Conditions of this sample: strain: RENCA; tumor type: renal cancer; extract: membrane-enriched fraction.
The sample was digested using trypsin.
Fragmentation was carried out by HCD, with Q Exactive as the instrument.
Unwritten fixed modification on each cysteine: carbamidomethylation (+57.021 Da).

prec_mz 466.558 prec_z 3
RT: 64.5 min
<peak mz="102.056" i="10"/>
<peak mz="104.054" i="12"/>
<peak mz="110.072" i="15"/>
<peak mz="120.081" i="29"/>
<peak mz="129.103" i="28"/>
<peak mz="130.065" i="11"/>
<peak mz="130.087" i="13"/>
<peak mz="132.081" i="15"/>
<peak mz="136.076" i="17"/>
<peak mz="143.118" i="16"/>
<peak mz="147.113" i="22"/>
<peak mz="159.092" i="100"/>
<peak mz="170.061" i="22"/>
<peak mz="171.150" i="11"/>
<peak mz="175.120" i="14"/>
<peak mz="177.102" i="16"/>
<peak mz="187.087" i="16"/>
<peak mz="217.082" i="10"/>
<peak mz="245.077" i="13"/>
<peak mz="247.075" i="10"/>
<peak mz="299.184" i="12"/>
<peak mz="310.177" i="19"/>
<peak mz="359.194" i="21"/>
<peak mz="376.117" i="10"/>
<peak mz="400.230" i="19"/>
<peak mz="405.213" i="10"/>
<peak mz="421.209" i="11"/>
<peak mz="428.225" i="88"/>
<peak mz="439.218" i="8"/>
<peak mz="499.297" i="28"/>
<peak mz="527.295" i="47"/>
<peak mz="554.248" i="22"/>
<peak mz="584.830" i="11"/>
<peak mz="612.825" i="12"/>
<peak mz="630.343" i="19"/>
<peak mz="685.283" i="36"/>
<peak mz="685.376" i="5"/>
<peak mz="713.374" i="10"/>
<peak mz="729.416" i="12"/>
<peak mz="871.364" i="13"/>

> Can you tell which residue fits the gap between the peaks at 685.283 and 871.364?
For a gap of 186.081, the match is tryptophan (W), with residue mass 186.079.

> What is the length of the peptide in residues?
The peptide has 11 residues.

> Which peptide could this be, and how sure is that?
{"RAAEVWMDEYK": "99%"}

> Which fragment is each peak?
102.056: immonium E, 104.054: immonium M, 129.103: y1-H2O, 130.087: y1-NH3, 136.076: immonium Y, 147.113: y1, 159.092: immonium W, 217.082: int(DE-CO), 245.077: int(DE), 247.075: int(MD), 299.184: b3, 310.177: y2, 376.117: int(MDE), 400.230: a4, 421.209: y3-H2O, 428.225: b4, 439.218: y3, 499.297: a5, 527.295: b5, 554.248: y4, 685.283: y5, 685.376: a6, 713.374: b6, 871.364: y6